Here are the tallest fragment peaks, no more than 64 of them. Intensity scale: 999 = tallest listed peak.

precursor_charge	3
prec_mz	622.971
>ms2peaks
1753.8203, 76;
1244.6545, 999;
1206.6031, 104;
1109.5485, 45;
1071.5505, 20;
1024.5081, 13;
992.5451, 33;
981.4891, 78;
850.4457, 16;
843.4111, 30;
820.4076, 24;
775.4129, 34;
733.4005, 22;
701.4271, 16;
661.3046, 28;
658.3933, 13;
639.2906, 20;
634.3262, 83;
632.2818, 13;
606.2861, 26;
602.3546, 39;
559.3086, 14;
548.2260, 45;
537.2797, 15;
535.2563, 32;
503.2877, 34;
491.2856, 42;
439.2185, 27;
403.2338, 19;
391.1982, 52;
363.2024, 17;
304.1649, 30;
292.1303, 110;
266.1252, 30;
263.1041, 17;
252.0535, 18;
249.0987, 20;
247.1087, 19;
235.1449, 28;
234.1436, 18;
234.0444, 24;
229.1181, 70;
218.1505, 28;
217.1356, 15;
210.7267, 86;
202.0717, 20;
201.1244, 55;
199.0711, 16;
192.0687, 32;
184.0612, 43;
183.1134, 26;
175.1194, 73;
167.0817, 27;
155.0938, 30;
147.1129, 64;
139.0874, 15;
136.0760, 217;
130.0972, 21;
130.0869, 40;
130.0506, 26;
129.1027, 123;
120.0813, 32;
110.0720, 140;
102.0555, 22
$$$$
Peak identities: 147.11 (y1 +K), 218.15 (y2 +A), 491.29 (y5 +ATT), 1109.55 (y10), 1206.60 (y11 +P), 1753.82 (y16), 229.12 (b2 +ID), 661.30 (b6), 639.29 (b11^2+), 129.10 (y1-H2O), 130.09 (y1-NH3), 201.12 (a2), 102.06 (immonium E), 110.07 (immonium H), 120.08 (immonium F)
Top candidate: IDASHHPFEENVATTAK
Match probability: 99%
Modified residues: none | Molecular formula: C81H123N23O28 | Calculated monoisotopic mass: 1865.8908 Da | Share of listed intensity explained: 25% | Bonds covered: 8 of 16 | Measured neutral mass: 1865.891 Da | Cleavage: one end was not made by the enzyme

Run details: Biological source: Bacillus subtilis subsp. subtilis str. 168. Experimental condition: strain: 168. Cleaved with trypsin. Recorded on Q Exactive.